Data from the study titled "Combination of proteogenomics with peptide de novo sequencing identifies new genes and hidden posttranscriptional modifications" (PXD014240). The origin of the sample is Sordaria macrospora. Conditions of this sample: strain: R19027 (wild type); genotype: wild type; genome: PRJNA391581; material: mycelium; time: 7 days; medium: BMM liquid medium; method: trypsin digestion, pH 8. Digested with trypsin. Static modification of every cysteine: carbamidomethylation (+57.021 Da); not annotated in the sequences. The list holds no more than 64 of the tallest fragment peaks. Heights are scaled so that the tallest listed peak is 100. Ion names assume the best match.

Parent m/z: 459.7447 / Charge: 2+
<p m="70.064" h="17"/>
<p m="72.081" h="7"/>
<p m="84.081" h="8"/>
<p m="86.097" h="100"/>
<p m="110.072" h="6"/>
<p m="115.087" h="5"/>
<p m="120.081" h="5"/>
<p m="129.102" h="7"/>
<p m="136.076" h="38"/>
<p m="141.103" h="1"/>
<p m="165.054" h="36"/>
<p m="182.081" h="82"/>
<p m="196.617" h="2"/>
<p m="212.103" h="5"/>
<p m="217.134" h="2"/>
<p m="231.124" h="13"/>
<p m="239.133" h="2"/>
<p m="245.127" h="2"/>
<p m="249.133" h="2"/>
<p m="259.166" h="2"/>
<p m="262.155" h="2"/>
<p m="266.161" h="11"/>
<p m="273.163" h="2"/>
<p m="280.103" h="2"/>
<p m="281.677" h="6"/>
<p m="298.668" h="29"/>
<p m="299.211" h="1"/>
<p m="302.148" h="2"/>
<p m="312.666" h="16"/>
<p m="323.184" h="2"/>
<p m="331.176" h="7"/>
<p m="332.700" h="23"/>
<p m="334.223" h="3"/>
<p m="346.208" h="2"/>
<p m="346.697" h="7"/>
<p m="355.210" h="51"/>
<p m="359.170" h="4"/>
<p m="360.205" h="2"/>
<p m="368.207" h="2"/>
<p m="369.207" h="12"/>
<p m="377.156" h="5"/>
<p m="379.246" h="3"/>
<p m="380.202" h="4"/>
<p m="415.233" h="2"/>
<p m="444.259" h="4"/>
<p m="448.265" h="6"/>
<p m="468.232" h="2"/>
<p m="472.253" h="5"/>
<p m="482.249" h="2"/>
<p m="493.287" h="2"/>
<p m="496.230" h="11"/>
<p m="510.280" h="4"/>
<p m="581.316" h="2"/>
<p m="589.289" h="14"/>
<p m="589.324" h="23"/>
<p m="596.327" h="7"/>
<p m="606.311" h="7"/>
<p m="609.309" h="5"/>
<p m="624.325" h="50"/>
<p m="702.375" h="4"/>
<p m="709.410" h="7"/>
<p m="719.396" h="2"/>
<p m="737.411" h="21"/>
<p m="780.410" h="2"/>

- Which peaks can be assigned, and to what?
  - 182.081: y1 +Y
- 266.161: b2 +KH
- 323.184: b3 +G
- 380.202: b4 +G
- 239.133: b5 2+ +P
- 624.325: b6 +F
- 312.666: b6 2+
- 737.411: b7 +L
- 369.207: b7 2+
- 249.133: b2-NH3
- 606.311: b6-H2O
- 719.396: b7-H2O
- 360.205: b7-H2O 2+
- 596.327: a6
- 709.410: a7
- 212.103: internal GGP
- 217.134: internal PF-CO
- 245.127: internal PF
- 302.148: internal GPF
- 359.170: internal GGPF
- 415.233: internal GPFL
- 70.064: imm(P)
- 84.081: imm(K-NH3)
- 86.097: imm(L/I)
- 110.072: imm(H)
- 120.081: imm(F)
- 136.076: imm(Y)

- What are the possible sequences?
  1) KHGGPFLY (prob. 0.98)

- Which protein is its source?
  Uncharacterized protein (SMACR_05977, A0A8S8ZUR8), residues 89 to 96.